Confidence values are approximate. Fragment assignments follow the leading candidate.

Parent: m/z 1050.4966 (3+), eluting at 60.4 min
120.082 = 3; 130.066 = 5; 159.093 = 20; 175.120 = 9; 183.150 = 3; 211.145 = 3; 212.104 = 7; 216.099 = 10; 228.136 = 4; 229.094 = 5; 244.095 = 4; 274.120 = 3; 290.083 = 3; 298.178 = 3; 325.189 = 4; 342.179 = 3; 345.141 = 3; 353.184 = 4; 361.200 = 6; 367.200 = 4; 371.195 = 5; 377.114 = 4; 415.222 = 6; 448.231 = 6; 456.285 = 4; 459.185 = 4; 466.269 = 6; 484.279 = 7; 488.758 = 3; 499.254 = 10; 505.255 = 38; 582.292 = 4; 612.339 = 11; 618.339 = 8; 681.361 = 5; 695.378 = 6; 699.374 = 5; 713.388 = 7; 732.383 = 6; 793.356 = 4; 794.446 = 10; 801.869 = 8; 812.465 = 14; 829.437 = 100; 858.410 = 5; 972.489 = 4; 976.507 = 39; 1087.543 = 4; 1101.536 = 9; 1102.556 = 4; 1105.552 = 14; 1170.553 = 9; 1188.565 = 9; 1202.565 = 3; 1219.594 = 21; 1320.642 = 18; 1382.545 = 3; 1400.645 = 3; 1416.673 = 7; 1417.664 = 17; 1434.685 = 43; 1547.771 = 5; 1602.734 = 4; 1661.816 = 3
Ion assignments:
  175.12 y1
  361.20 y2
  448.23 y3
  505.26 y4
  618.34 y5
  732.38 y6
  829.44 y7
  415.22 y7^2+
  976.51 y8
  488.76 y8^2+
  1105.55 y9
  1219.59 y10
  1320.64 y11
  1434.69 y12
  1547.77 y13
  1661.82 y14
  211.15 b2
  298.18 b3
  484.28 b5
  612.34 b6
  713.39 b7
  812.47 b8
  972.49 b9
  1101.54 b10
  1188.57 b11
  1602.73 b14
  1087.54 y9-H2O
  1202.57 y10-NH3
  1416.67 y12-H2O
  1417.66 y12-NH3
  367.20 b4-H2O
  466.27 b5-H2O
  695.38 b7-H2O
  794.45 b8-H2O
  1170.55 b11-H2O
  183.15 a2
  456.29 a5
  212.10 int. PN
  216.10 int. NT
  228.14 int. VQ
  229.09 int. NN
  244.10 int. NE
  274.12 int. SW
  290.08 int. C(cam)E
  325.19 int. PNI
  342.18 int. NNI
  345.14 int. TNE
  371.20 int. PSSV
  377.11 int. C(cam)ES
  459.19 int. NTNE
  499.25 int. PSSVQ
  120.08 imm. F
  159.09 imm. W
First choice: LPSSVQTVC(cam)ESWNNINTNEFPNIGSWR
Certainty: 99%
Molecular formula: C137H205N39O45S
Calculated monoisotopic mass: 3148.4672 Da
Explained intensity: 92%
Observed mass: 3148.468 Da
Termini: one end was not made by the enzyme
Order taken from the database: L1-P2, S4-V5, W12-N13

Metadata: Proteins were proteolysed with trypsin. Mass spectrometer Orbitrap Exploris 480, fragmentation HCD.